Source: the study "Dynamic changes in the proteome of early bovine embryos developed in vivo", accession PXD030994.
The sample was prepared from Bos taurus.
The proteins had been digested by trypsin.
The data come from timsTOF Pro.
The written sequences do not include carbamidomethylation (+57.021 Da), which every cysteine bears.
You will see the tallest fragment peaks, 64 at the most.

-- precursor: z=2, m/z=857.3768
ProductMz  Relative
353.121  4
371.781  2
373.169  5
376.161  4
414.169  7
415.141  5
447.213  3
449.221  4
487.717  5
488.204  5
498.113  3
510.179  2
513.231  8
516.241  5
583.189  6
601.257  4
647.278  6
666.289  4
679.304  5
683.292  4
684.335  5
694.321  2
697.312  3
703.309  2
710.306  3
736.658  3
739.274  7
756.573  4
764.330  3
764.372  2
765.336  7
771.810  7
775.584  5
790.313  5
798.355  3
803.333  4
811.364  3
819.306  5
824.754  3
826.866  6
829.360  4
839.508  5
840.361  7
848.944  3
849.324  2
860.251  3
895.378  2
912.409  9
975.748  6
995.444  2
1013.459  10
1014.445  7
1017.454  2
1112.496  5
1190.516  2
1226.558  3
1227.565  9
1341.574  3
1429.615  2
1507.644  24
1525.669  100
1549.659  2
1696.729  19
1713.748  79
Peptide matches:
#1 TSPSDNVTNTYSGDAGK (confident)
Mods: none; Monoisotopic mass: 1712.7489 Da; Mass error: -5.8 ppm; Explained intensity: 59%; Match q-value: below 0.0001; Neutral mass: 1712.739 Da; Order not shown by the fragments: T1-S2, P3-S4, Y11-S12, G13-K17
Peak identities: 1525.669: y15, 1713.748: prec, 1507.644: y15-H2O, 1013.459: y10, 912.409: y9, 513.231: internal PSDNV, 488.204: b5, 373.169: b4, 679.304: y7-H2O, 516.241: y6-H2O, 1112.496: y11, 683.292: b7-H2O, 447.213: y5, 798.355: y8, 1226.558: y12, 697.312: y7, 1341.574: y13, 895.378: y9-NH3, 1017.454: b10, 1549.659: b16-H2O, 995.444: y10-H2O